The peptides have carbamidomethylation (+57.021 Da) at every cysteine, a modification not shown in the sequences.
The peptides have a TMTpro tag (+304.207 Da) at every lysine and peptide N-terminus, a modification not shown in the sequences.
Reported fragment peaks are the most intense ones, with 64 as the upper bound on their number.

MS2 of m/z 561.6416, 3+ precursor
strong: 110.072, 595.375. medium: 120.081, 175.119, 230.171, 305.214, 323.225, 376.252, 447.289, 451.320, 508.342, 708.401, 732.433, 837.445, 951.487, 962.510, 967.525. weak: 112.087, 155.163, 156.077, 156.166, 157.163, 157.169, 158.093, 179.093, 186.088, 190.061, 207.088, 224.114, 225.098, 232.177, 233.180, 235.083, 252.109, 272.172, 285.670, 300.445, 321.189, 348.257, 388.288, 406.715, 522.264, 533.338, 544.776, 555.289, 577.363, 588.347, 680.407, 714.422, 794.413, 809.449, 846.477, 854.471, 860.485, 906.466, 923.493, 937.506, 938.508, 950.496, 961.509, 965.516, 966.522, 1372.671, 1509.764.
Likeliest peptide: AANFENHSGK (99%)
Mods: only the fixed ones
Elemental formula: C61[13C]14H117N17[15N]4O22
Theoretical neutral mass: 1681.9033 Da
Bond coverage: 8 of 9
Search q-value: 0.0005
Protein match: Vinculin (VCL, P18206)
Species: Homo sapiens
Stretches of unproven order: N3-F4
Fragment annotation:
mz,ion
451.320,y1
508.342,y2
595.375,y3
732.433,y4
846.477,y5
376.252,b1
447.289,b2
708.401,b4
837.445,b5
951.487,b6
544.776,b7²⁺
577.363,y3-H2O
714.422,y4-H2O
348.257,a1
533.338,a3
680.407,a4
809.449,a5
923.493,a6
158.093,int. AN-CO
186.088,int. AN
207.088,int. HS-H2O
224.114,int. NH-CO
225.098,int. HS
252.109,int. NH
110.072,H immonium
120.081,F immonium
305.214,tag ion

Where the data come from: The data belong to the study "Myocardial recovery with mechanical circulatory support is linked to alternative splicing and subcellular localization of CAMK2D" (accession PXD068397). The specimen is from Homo sapiens. Heart tissue reduced/alkylated (TCEP, chloroacetamide), SP3 Lys-C/trypsin digestion, TiO2 then Fe-NTA phosphopeptide enrichment, TMTpro labelling, high-pH reversed-phase fractionation into 12 fractions, nanoLC C18 on Q Exactive HF-X, DDA top15 HCD. Proteins were subjected to digestion with trypsin. Note that the instrument was Q Exactive HF-X. Fragments with a clear isotope pattern were recalculated as singly charged ions.